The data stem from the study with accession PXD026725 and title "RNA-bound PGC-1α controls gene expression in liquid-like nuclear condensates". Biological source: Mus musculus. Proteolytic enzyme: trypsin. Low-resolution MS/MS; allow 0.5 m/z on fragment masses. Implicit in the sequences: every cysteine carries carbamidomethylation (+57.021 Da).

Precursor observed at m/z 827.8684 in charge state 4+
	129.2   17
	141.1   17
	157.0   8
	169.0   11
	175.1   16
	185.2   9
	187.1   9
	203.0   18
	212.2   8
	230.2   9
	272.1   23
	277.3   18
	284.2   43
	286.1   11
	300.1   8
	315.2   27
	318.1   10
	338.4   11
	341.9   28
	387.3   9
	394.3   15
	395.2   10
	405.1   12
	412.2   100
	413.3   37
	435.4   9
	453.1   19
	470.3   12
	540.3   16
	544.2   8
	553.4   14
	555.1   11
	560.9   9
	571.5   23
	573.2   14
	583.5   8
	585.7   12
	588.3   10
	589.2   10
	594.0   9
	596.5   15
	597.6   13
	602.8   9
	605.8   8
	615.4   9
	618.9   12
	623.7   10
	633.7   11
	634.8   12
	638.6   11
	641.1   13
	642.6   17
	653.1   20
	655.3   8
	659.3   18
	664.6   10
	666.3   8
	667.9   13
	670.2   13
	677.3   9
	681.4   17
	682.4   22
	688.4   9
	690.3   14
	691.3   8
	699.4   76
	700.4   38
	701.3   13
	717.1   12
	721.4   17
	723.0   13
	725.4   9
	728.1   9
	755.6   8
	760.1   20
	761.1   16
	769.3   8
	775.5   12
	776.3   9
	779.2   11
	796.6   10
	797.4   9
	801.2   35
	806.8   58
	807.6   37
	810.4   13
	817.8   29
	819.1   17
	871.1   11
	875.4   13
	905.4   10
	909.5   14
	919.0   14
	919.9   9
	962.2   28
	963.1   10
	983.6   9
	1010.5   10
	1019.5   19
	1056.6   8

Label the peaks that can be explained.
b6(2+) 286.1 | y3 315.2 | y4-H2O 394.3 | y4 412.2 | y4 M+1 413.3 | b5 470.3 | y5 540.3 | y16(3+) 583.5 | b7 699.4 | b7 M+1 700.4 | y7 797.4 | y8-NH3 or y17-H2O(2+) 909.5 | y18(2+) 962.2 | y19(2+) 1019.5

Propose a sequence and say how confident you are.
KAAAQTQPADSSDDSSDDSDSSSEEEKKPPAK (very high)

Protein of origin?
Nucleolar and coiled-body phosphoprotein 1 (Nolc1, E9Q5C9), residues 320 to 351.

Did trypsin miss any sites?
2 in total, after K1 and K27.